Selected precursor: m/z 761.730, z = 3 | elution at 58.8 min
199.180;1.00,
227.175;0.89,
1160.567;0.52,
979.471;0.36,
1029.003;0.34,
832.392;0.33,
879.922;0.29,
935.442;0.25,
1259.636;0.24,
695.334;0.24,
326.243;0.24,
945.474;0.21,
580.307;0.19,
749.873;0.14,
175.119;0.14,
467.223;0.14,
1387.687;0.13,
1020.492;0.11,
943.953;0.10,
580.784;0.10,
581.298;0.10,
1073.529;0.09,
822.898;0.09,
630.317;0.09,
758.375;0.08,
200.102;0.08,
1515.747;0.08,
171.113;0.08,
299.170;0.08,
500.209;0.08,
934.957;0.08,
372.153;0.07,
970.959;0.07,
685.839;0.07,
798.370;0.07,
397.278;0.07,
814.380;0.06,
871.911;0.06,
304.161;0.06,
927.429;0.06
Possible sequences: {"LIVAQNEQQVSQLHDLYER": 0.99}
Modified residues: none
Formula: C99H159N29O33
Intensity explained: 95%
Backbone bonds with an ion: 17 of 18
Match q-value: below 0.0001
From protein: L-2-hydroxyglutarate dehydrogenase, mitochondrial (100115746, A0A7M7QWV4)
Organism: Nasonia vitripennis
Explained peaks: internal-VA 171.113; y1 175.119; a2 199.180; internal-AQ 200.102; b2 227.175; internal-VAQ 299.170; y2 304.161; b3 326.243; internal-QNE 372.153; b4 397.278; y3 467.223; internal-QNEQ 500.209; y4 580.307; y9(2+) 580.784; y10(2+) 630.317; y11-NH3(2+) 685.839; y5 695.334; y12-NH3(2+) 749.873; y12(2+) 758.375; y6-H2O 814.380; y13(2+) 822.898; y6 832.392; y14(2+) 879.922; y15-NH3(2+) 935.442; y15(2+) 943.953; y7 945.474; y16-NH3(2+) 970.959; y16(2+) 979.471; y17-NH3(2+) 1020.492; y17(2+) 1029.003; y8 1073.529; y9 1160.567; y10 1259.636; y11 1387.687; y12 1515.747

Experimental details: Taxon: Nasonia vitripennis. The proteins were cleaved with trypsin. The instrument in this experiment was Q Exactive HF.